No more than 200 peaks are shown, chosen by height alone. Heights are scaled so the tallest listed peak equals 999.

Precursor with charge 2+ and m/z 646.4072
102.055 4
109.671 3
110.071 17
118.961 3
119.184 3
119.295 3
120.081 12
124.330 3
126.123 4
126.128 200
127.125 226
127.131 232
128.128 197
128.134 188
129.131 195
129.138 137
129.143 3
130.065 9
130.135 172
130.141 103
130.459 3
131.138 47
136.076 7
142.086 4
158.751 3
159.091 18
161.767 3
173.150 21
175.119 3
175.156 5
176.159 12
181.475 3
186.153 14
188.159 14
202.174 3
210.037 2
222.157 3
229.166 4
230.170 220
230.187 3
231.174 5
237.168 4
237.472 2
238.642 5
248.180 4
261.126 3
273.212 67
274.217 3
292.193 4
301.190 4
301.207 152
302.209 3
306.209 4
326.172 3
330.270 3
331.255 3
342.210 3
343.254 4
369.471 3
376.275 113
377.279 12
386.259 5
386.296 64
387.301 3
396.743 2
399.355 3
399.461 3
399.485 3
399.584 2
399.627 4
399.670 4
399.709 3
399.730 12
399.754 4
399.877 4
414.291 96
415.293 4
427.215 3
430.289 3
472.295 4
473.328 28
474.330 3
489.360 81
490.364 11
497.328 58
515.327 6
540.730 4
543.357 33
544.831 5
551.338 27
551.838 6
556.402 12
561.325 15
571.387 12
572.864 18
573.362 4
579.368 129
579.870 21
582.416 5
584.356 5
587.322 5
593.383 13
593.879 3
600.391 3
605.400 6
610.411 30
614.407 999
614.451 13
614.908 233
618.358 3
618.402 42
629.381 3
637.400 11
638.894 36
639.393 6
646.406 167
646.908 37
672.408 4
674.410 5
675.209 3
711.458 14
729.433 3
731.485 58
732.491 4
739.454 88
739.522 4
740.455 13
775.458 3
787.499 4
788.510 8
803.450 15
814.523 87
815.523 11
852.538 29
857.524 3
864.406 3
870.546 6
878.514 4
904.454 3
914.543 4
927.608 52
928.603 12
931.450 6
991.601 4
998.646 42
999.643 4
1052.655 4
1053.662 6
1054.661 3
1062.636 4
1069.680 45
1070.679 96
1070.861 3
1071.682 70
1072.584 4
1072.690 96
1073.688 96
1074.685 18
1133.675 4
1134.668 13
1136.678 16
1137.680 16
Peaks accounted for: 376.28 (y1), 489.36 (y2), 618.40 (y3), 731.49 (y4), 878.51 (y5), 991.60 (y6), 301.21 (b1), 414.29 (b2), 561.33 (b3), 674.41 (b4), 803.45 (b5), 600.39 (y3-18), 814.52 (y5-64), 927.61 (y6-64), 497.33 (b3-64), 610.41 (b4-64), 739.45 (b5-64), 852.54 (b6-64), 273.21 (a1), 386.30 (a2), 775.46 (a5), 614.41 (p-64^2+), 637.40 (p-18^2+), 646.41 (p^2+), 102.06 (imm E), 230.17 (whole tag), 126.12 (tag reporter), 126.13 (tag reporter), 127.13 (tag reporter), 127.13 (tag reporter), 128.13 (tag reporter), 128.13 (tag reporter), 129.13 (tag reporter), 129.14 (tag reporter), 129.14 (tag reporter), 130.14 (tag reporter), 130.14 (tag reporter), 131.14 (tag reporter), 231.17 (whole tag isotope), 274.22 (a1 isotope), 302.21 (b1 isotope), 377.28 (y1 isotope), 387.30 (a2 isotope), 415.29 (b2 isotope), 490.36 (y2 isotope), 614.91 (p-64^2+ isotope), 646.91 (p^2+ isotope), 732.49 (y4 isotope), 740.46 (b5-64 isotope), 815.52 (y5-64 isotope), 928.60 (y6-64 isotope)
Putative peptide: [+229.1629]-ALM[+15.9949]LELK[+229.1629] (prob. 0.99)
Chemical formula: C53[13C]8H108N10[15N]2O15S
Intensity explained: 78%
Organism: Rattus norvegicus
Precursor neutral mass: 1290.800 Da
Order not fixed by the main ion series: none

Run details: Sample organism: Rattus norvegicus. The peptides result from digestion with trypsin. Acquisition: HCD on Q Exactive.